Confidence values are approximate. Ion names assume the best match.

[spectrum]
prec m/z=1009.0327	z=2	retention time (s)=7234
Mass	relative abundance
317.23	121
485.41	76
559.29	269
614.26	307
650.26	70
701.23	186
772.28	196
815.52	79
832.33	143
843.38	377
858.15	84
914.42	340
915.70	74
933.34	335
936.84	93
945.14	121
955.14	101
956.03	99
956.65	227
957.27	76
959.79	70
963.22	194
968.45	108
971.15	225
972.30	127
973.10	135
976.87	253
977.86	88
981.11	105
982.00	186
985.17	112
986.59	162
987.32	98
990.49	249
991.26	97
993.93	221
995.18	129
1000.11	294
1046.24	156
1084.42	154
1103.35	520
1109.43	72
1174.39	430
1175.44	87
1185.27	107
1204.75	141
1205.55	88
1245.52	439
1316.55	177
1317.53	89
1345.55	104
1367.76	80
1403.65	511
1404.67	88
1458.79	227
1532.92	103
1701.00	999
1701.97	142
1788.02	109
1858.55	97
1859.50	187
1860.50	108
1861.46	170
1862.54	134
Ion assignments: y5 559.29; y7 +C[Carbamidomethyl]L 832.33; y8 +T 933.34; y9 +L 1046.24; y10 +G 1103.35; y11 +A 1174.39; y12 +A 1245.52; y13 +A 1316.55; y14 +S 1403.65; y17 +PAE 1701.00; b1 +[TMT6plex]-S 317.23; b3 +PA 485.41; b4 +E 614.26; b5 +S 701.23; b6 +A 772.28; b7 +A 843.38; b8 +A 914.42; b9 +G 971.15; b10 +L 1084.42; b11 +T 1185.27; b12 +C[Carbamidomethyl] 1345.55; b13 +L 1458.79; precursor-H2O^2 1000.11; b9 iso1 972.30; y11 iso1 1175.44; y13 iso1 1317.53; y14 iso1 1404.67; y17 iso1 1701.97
Peptide matches:
  [TMT6plex]-SPAESAAAGLTC[Carbamidomethyl]LPSVTR	0.99
Chemical formula: C82[13C]4H146N23[15N]O29S
Calculated monoisotopic mass: 2016.0513 Da
Mass error: -0.2 ppm
From protein: Vesicle transport protein SFT2C (SFT2D3, Q587I9)
Location: 56-73
Species: Homo sapiens
Residues the ladder does not order: P2-A3, P14-R18

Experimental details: The sample analysed here came from Homo sapiens. The study tests whether modulating Wnt signalling (WNT3A, WNT4, WNT5A, WNT5B, WNT5A plus WNT5B, or the tankyrase inhibitor G007-LK) helps hiPSC-derived stage 7 insulin-producing cells mature toward adult human islets. Cells from three hiPSC lines at stages S6, S7 day 7, S7 day 14 and Wnt-modulated S7 cells, together with pooled adult human islets, were compared by TMT 11-plex global proteomics. Each LC-MS run is one basic-pH fraction of a multiplexed pool, so each run holds all conditions. Cells and islets lysed, FASP digestion, TMT 11-plex labelling, offline basic pH reversed-phase fractionation into 12 fractions; nanoLC (Accucore C18, 2.5 h gradient) on Orbitrap Fusion with multi-notch SPS-MS3 quantification. Conditions of this sample: run type: fraction series; material: hiPSC-derived pancreatic endocrine cells and adult pancreatic islets (mixed in TMT pool); extract: basic pH reversed-phase peptide fraction. The enzyme used for digestion was trypsin. Instrument: Orbitrap Fusion; fragmentation: CID. Fragment m/z values are accurate only to about 0.5.